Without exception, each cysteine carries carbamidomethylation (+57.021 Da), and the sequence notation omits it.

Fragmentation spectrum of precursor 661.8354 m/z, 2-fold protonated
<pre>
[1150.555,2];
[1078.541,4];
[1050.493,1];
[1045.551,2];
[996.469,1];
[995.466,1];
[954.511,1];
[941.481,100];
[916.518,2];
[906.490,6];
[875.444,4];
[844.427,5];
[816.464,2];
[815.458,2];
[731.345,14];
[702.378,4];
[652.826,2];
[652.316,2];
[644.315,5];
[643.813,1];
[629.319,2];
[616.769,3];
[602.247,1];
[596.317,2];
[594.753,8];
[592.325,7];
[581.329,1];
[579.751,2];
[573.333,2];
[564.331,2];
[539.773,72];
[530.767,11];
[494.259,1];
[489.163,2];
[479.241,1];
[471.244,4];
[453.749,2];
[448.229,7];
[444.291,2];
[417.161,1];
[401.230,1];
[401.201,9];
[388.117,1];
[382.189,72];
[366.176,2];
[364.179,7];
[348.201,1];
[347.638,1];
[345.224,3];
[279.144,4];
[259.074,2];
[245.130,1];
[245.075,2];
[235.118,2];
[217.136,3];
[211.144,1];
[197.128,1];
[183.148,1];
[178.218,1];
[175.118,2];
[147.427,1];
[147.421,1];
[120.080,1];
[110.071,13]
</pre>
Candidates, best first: {"MIHPIPADSWR": "confident"}
Formula: C60H91N17O15S; Mass error: -2.9 ppm; Backbone bonds with an ion: 7 of 10; Neutral mass: 1321.656 Da
What each peak is:
* 941.481 = y8
* 539.773 = y9++
* 382.189 = b3
* 731.345 = y6
* 110.071 = H immonium
* 530.767 = y9-H2O++
* 364.179 = b3-H2O
* 448.229 = y3
* 592.325 = b5
* 844.427 = y7
* 875.444 = b8
* 1078.541 = y9
* 471.244 = y8++
* 217.136 = a2
* 235.118 = int HP
* 652.826 = precursor-H2O++
* 564.331 = a5
* 175.118 = y1
* 596.317 = y10++
* 366.176 = y6++
* 183.148 = int PI-CO
* 211.144 = int PI
* 348.201 = int IHP
* 479.241 = b4
* 494.259 = int PIPAD
* 245.130 = b2

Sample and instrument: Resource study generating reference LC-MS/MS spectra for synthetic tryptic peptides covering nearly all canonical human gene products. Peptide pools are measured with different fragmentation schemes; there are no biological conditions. Recorded for this sample: run type: standard. Fragmentation mode: HCD. No biological sample was used; the peptides were synthesised.